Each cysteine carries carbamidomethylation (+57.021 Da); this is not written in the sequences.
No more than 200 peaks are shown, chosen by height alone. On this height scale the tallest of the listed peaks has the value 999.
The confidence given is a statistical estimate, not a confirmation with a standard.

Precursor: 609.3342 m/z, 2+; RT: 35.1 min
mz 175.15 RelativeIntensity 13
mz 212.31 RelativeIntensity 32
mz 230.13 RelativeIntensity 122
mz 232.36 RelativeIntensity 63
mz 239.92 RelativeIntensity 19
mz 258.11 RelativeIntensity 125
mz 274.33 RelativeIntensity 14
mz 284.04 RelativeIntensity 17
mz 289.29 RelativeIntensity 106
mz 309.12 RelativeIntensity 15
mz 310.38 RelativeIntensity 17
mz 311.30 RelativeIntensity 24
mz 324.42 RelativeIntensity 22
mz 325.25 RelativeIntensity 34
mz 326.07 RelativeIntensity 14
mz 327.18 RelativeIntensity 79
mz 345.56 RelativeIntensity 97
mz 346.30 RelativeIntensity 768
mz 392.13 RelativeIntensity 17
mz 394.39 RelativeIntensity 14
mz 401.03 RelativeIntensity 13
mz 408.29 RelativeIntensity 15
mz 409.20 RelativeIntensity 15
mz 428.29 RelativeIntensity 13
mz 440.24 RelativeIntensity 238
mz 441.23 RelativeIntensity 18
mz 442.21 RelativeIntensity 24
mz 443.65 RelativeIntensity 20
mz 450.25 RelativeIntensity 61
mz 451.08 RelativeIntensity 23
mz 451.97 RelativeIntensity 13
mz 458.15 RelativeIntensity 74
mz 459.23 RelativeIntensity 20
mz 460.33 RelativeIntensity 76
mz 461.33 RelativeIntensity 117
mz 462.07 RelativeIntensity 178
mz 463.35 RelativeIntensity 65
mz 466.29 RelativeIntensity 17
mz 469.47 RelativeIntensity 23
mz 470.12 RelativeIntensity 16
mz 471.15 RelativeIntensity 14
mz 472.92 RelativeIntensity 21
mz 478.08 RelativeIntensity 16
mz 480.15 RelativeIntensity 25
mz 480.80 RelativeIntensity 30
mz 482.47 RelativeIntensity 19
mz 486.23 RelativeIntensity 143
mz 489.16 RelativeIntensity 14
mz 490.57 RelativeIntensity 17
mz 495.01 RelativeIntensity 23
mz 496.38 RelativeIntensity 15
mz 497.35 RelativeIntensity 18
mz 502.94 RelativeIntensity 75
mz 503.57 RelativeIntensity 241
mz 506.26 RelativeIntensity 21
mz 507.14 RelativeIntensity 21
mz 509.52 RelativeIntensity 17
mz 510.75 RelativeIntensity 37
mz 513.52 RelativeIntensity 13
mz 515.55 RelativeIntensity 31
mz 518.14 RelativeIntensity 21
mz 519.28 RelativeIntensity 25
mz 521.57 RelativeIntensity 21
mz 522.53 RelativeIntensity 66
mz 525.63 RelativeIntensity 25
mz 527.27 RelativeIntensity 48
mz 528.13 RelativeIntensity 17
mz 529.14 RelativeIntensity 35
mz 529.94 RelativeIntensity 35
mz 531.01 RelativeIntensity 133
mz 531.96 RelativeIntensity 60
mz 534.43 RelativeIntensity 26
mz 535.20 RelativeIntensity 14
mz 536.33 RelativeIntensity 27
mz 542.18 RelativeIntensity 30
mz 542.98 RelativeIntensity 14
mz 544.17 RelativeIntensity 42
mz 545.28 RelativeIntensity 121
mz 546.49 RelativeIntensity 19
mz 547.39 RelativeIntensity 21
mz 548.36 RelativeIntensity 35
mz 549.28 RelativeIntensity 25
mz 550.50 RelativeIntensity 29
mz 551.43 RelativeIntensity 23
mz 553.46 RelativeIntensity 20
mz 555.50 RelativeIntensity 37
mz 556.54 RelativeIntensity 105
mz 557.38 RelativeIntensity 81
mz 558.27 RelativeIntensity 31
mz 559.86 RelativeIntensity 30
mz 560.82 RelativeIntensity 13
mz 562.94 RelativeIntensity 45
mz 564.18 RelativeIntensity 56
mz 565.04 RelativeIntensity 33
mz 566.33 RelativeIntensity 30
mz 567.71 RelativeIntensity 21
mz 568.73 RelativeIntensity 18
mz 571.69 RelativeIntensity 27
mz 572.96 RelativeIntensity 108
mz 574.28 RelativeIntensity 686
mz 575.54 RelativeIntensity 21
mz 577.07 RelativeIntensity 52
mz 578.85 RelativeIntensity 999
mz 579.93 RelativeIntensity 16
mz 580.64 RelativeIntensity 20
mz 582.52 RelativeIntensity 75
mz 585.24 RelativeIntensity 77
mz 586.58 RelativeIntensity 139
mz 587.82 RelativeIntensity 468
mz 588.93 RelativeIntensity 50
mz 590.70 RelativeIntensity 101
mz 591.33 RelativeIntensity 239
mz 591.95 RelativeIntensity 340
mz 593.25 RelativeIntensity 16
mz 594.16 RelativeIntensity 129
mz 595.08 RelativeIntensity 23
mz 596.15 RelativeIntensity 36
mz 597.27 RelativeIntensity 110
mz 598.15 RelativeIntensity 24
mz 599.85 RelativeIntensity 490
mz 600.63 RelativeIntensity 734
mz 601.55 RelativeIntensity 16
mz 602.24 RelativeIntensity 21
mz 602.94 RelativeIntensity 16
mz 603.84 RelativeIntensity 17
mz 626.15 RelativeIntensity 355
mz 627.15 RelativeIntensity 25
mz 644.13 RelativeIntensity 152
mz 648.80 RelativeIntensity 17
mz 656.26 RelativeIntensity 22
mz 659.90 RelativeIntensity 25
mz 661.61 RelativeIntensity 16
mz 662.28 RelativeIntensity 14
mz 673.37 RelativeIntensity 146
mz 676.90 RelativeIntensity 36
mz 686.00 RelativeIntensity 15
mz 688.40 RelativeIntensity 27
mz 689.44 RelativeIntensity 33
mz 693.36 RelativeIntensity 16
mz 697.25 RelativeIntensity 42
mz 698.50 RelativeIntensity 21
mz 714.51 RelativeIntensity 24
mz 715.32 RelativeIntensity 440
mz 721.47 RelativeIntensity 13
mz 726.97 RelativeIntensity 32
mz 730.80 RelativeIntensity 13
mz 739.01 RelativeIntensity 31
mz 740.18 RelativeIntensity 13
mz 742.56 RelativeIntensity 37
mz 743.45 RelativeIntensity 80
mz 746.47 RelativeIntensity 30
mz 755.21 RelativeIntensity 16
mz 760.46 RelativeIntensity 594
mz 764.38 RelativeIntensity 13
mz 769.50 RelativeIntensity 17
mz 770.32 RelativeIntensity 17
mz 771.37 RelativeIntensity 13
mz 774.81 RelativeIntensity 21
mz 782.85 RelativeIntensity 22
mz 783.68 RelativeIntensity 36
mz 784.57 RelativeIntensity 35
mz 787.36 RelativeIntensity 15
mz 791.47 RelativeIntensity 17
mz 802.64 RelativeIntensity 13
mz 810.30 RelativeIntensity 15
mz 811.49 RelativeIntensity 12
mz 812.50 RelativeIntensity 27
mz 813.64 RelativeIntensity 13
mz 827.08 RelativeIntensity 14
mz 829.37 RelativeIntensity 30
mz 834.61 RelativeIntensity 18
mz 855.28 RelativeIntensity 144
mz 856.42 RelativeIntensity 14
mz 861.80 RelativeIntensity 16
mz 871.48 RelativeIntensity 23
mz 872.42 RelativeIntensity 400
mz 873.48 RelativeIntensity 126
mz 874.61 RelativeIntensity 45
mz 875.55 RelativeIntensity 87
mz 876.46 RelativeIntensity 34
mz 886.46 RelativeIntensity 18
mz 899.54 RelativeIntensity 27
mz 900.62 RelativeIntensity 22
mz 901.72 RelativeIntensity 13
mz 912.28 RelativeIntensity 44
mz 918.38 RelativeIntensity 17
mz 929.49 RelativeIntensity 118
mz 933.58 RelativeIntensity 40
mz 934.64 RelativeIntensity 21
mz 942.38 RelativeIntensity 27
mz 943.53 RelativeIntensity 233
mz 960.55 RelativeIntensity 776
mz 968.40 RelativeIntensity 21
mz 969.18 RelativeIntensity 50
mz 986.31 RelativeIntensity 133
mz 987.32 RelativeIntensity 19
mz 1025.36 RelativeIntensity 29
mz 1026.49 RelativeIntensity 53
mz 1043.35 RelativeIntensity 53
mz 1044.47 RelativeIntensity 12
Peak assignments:
  230.13 a2
  258.11 b2
  486.23 b5-NH3
  600.63 precursor-H2O 2+
  715.32 y6
  943.53 y9-NH3
  960.55 y9
Rank 1: TRSTGQLELGR
Posterior probability: 0.65
Could also be: TRSTGQELLGR [0.30]
Observed mass: 1216.654 Da

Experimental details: Taxon: Mus musculus. Sample details: material: heart ventricle lysate; treatment: anti-RyR2 antibody. Digested with trypsin. Data were collected with CID fragmentation on LTQ Orbitrap Discovery. The fragment scans are low resolution (about ±0.5 m/z).